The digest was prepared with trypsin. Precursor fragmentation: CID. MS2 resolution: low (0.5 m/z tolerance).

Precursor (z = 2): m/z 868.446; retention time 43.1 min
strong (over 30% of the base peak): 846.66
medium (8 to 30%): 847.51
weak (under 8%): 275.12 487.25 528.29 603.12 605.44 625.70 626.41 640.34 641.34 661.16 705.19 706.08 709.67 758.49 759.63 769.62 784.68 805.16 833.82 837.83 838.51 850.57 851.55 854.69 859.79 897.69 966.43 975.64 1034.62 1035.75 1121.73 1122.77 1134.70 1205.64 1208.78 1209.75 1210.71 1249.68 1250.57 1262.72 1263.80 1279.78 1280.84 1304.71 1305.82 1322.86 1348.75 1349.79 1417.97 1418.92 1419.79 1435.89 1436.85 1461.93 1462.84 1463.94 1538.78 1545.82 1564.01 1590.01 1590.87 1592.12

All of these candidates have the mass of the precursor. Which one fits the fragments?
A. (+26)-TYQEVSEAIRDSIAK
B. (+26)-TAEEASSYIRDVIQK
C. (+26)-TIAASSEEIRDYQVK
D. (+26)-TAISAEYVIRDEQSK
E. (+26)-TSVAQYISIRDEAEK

Choice B ((+26)-TAEEASSYIRDVIQK).

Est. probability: 0.85
Fragment annotation: {"528.29": "b5", "640.34": "y11 2+", "705.19": "y12 2+", "758.49": "y6", "759.63": "y6 M+1", "769.62": "y13 2+", "805.16": "y14 2+", "1121.73": "y9", "1122.77": "y9 M+1", "1208.78": "y10", "1209.75": "y10 M+1", "1249.68": "b11", "1250.57": "b11 M+1", "1279.78": "y11", "1280.84": "y11 M+1", "1348.75": "b12", "1349.79": "b12 M+1", "1461.93": "b13", "1462.84": "b13 M+1", "1590.87": "y14-H2O"}